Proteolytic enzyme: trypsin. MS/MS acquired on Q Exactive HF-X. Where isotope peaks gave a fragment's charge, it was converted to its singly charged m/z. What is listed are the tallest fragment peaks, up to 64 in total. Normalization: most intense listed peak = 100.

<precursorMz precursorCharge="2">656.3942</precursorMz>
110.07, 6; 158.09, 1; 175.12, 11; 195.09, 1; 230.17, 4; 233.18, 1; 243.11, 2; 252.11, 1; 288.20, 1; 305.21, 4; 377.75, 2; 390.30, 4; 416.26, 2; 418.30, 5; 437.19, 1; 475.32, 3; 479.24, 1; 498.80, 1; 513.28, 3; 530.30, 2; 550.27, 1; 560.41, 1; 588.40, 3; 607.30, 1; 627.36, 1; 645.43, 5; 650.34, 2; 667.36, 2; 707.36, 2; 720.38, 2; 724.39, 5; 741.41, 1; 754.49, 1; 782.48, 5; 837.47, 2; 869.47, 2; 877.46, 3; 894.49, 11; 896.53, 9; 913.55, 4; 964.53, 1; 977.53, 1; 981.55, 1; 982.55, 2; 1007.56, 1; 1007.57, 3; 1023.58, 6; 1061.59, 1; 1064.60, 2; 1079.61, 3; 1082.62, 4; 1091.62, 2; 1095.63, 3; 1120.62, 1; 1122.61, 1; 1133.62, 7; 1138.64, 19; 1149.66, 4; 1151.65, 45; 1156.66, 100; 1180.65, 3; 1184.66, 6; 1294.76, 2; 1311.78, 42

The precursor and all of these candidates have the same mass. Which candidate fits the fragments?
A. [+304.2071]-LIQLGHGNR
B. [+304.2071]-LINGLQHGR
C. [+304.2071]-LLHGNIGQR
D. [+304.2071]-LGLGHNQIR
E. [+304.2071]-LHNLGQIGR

D ([+304.2071]-LGLGHNQIR).

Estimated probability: 0.99
Explained peaks: 1311.78 (prec), 175.12 (y1), 894.49 (y8), 896.53 (b6), 110.07 (imm. H), 418.30 (b1), 645.43 (b4), 724.39 (y6), 782.48 (b5), 305.21 (tag ion), 390.30 (a1), 877.46 (y8-NH3), 475.32 (b2), 588.40 (b3), 513.28 (y4-NH3), 530.30 (y4), 667.36 (y5), 416.26 (y3), 837.47 (y7), 650.34 (y5-NH3), 707.36 (y6-NH3), 288.20 (y2), 158.09 (y1-NH3), 754.49 (a5), 560.41 (a3), 437.19 (int(GHNQ)), 1007.56 (b7-NH3)